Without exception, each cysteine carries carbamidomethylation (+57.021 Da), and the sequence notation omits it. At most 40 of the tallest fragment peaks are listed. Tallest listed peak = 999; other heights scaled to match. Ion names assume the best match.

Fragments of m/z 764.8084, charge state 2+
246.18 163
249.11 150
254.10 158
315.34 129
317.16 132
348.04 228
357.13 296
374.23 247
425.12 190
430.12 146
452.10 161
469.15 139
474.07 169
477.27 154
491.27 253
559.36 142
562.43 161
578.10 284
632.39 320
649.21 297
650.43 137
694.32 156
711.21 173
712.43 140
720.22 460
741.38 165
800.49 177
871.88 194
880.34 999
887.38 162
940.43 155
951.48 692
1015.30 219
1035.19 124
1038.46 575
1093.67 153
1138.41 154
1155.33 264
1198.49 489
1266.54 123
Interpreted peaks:
mz,ion
246.18,y2
374.23,y3
720.22,y5
880.34,y6
951.48,y7
1038.46,y8
1198.49,y9
491.27,b4
578.10,b5
649.21,b6
1155.33,b9
357.13,y3-NH3
474.07,b4-NH3
1138.41,b9-NH3
Best candidate: DTNCSACCWQVK
Certainty: 0.99
Competing matches: -
Mods: only the fixed ones | Chemical formula: C60H93N19O22S3 | Mass error: +7.7 ppm | Matched intensity: 55% | Backbone bonds with an ion: 7 of 11 | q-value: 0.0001 | Order not fixed by the main ion series: D1-N3, C8-W9, V11-K12

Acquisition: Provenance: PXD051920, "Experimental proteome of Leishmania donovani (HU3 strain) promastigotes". Sampled organism(s): Leishmania donovani. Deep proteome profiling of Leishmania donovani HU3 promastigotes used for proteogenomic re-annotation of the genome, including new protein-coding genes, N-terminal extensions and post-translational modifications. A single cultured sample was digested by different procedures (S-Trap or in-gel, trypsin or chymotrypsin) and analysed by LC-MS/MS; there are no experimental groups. Mid-log promastigotes lysed in SDS/urea buffer; S-Trap trypsin digestion or short-run SDS-PAGE in-gel digestion with trypsin or chymotrypsin; C18 desalting; nanoLC (180 min gradient, C18) on LTQ-Orbitrap Velos Pro, top-20 DDA with dynamic exclusion. Recorded for this sample: strain: HU3; material: promastigote cells; time: mid-logarithmic growth phase; medium: RPMI with 10% fetal bovine serum and hemin. Peptides were produced with trypsin as the protease. Source instrument: LTQ Orbitrap Velos. Fragment tolerance: 0.5 m/z.